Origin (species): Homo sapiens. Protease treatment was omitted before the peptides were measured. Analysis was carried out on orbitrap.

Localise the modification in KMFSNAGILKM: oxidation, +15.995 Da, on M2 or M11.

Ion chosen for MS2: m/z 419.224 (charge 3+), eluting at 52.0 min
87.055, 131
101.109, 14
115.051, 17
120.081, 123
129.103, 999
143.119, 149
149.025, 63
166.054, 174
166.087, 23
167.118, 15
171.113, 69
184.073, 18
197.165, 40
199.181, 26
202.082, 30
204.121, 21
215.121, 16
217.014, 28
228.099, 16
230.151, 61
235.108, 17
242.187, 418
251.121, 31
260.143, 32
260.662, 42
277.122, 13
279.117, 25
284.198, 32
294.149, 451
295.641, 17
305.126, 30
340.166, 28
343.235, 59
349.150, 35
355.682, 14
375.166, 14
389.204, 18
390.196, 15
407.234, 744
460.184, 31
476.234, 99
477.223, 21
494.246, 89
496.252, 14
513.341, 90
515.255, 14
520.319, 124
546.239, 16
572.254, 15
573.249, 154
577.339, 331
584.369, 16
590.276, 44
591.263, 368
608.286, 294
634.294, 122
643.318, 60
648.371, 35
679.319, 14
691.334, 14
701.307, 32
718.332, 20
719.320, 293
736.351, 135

The observation of y2 at 294.149, y3 at 407.234 and y5 at 577.339 is consistent with M11 and inconsistent with M2. The site of modification is M11; the peptide is KMFSNAGILKM[+15.9949].

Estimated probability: 99%
Ion assignments: 166.054 y1; 294.149 y2; 407.234 y3; 204.121 y3^2+; 520.319 y4; 260.662 y4^2+; 577.339 y5; 648.371 y6; 260.143 b2; 494.246 b4; 608.286 b5; 679.319 b6; 340.166 b6^2+; 736.351 b7; 230.151 y2-64; 277.122 y2-17; 343.235 y3-64; 513.341 y5-64; 389.204 b3-18; 476.234 b4-18; 477.223 b4-17; 590.276 b5-18; 591.263 b5-17; 295.641 b5-18^2+; 718.332 b7-18; 719.320 b7-17; 101.109 a1; 143.119 int GI-28; 171.113 int GI; 184.073 int SN-18; 202.082 int SN; 235.108 int FS; 242.187 int LK; 251.121 int MF-28; 279.117 int MF; 284.198 int GIL; 349.150 int FSN; 87.055 imm(N); 120.081 imm(F)